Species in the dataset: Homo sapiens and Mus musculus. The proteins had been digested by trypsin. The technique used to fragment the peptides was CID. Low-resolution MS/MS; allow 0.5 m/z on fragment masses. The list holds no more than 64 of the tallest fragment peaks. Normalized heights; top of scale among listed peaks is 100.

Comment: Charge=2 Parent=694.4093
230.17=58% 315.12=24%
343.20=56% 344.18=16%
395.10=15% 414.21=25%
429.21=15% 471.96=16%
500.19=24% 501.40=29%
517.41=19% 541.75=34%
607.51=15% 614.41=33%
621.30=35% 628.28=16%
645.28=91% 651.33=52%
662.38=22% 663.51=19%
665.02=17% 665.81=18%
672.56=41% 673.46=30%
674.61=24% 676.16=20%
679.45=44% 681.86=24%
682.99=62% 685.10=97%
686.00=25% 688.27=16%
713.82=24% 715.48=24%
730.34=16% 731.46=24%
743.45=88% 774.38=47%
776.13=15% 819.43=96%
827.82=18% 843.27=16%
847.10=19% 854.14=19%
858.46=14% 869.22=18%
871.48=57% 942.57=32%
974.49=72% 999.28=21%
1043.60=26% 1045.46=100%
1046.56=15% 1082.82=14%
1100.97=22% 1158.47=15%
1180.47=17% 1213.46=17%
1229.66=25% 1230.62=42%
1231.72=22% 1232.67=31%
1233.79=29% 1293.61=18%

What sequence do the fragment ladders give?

The 2+ precursor at m/z 694.4093 corresponds to a neutral mass of 1386.804 Da.

y series, reading in from the C-terminus, initial value water plus a proton (19.018):
y? 517.41: +498.39 = a stretch of undetermined residues
y? 645.28: +127.87 = Q
y? 774.38: +129.10 = E
y? 974.49: +200.11 = possibly A + E, or L/I + S, or T + V (order not shown)
y? 1045.46: +70.97 = A
MH+ minus the last y ion: 342.35 = L/I with the terminal +229.16

b series | from N-terminus | start H+ (1.007):
b1 343.20: +342.19 = L/I with the terminal +229.16
b2 414.21: +71.01 = A
b3 501.40: +87.19 = S
b4 614.41: +113.01 = L/I
b5 743.45: +129.04 = E
b6 871.48: +128.03 = Q
b7 942.57: +71.09 = A
b8 1043.60: +101.03 = T
Gap from the last b ion to MH+ - H2O: 326.20 = possibly Y + Y

The steps fix [TMT6plex]-LASLEQAT<326.20>, where a mass stands for residues that they leave open. Each L may be isoleucine.

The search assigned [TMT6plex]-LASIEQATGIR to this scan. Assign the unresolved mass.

GIR accounts for the 326.20 gap (calc. 326.207).
Whole peptide: calculated 1386.803 Da, measured 1386.804.

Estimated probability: 99%
Labelled peaks:
1045.46	y10
685.10	p-H2O 2+
645.28	y6
743.45	b5
974.49	y9
871.48	b6
343.20	b1
774.38	y7
614.41	b4
942.57	b7
501.40	b3
1043.60	b8
414.21	b2
715.48	a5
517.41	y5
628.28	y6-NH3
1046.56	y10 isotope
429.21	y4-NH3